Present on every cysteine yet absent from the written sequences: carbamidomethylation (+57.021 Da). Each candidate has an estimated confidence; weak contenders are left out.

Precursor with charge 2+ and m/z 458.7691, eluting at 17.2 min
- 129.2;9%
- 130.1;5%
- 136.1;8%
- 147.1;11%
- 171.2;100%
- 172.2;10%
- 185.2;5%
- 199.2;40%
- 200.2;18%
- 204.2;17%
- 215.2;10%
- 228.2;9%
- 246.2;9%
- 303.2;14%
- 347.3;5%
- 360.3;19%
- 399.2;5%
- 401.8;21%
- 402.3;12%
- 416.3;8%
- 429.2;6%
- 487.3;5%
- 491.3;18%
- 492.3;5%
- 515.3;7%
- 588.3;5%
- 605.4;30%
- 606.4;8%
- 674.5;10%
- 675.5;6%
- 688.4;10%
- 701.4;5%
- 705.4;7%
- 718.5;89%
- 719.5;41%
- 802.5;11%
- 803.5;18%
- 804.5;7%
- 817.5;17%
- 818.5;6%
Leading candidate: VVLNMGVGK
Confidence: 99%
Competing matches: none found
Elemental formula: C40H73N11O11S
Monoisotopic mass: 915.5212 Da
Matched intensity: 69%
Bond coverage: 8 of 8
Protein: Large ribosomal subunit protein uL5 (rpl5, A9A5I2)
Position in protein: 17-25
Protein's organism: Nitrosopumilus maritimus
Order not fixed by the main ion series: none
Ion assignments: [(171.2, "a2"), (718.5, "y7"), (719.5, "y7 iso1"), (199.2, "b2"), (605.4, "y6"), (360.3, "y4"), (491.3, "y5"), (204.2, "y2"), (817.5, "y8"), (303.2, "y3"), (147.1, "y1"), (246.2, "y5(2+)"), (129.2, "y1-H2O"), (606.4, "y6 iso1"), (818.5, "y8 iso1"), (701.4, "y7-NH3"), (588.3, "y6-NH3"), (492.3, "y5 iso1")]

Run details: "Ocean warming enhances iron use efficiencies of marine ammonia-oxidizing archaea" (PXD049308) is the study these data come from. Species: Nitrosopumilus maritimus SCM1. The study asks how growth temperature and iron availability interact to shape iron requirements and iron use efficiency in the marine ammonia-oxidizing archaeon Nitrosopumilus maritimus SCM1. Cultures were grown at 23, 27 and 32 °C under low-iron (250 nM) and high-iron (1.25 µM) conditions, and whole-cell proteomes were compared. Experimental condition: strain: SCM1; material: whole cells; medium: trace metal clean medium with 1 mM ammonia. Protease used: trypsin. Spectrometer: Orbitrap Fusion. Fragments were measured at unit resolution, so match them within 0.5 m/z.